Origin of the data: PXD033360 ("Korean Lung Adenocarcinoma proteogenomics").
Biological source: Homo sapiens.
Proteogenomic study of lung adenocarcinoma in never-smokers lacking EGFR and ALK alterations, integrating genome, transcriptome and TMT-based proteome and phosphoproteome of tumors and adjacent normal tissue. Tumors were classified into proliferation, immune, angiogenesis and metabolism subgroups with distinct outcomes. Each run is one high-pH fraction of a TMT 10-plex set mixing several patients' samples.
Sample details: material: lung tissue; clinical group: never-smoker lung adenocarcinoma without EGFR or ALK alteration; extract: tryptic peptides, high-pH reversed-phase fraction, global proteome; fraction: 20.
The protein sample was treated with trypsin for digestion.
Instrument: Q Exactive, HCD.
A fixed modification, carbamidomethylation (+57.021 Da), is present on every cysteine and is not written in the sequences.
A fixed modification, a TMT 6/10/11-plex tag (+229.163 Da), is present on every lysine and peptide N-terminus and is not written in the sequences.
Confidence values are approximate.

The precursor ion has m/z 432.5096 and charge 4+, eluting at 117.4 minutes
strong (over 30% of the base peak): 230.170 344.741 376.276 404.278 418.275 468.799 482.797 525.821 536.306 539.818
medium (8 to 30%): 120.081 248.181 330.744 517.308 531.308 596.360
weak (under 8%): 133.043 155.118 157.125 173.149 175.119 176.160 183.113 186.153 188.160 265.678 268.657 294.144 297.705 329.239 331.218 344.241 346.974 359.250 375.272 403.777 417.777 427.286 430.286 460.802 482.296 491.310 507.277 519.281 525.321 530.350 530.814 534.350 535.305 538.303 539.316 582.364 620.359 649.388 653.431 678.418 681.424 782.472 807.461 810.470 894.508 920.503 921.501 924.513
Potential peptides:
* TKFENLCK (99%)
Formula: C69[13C]12H134N15[15N]3O20S; Theoretical neutral mass: 1726.0056 Da; Bond coverage: 7 of 7
Peak labels:
ion	m/z
y1	376.276
y2	536.306
y2++	268.657
y3	649.388
b1	331.218
b2++	344.741
b3++	418.275
b4++	482.797
b5++	539.818
b6++	596.360
y1-NH3	359.250
y2-NH3	519.281
b5-H2O++	530.814
b5-NH3++	531.308
F immonium	120.081
C(cam) immonium	133.043
tag ion	230.170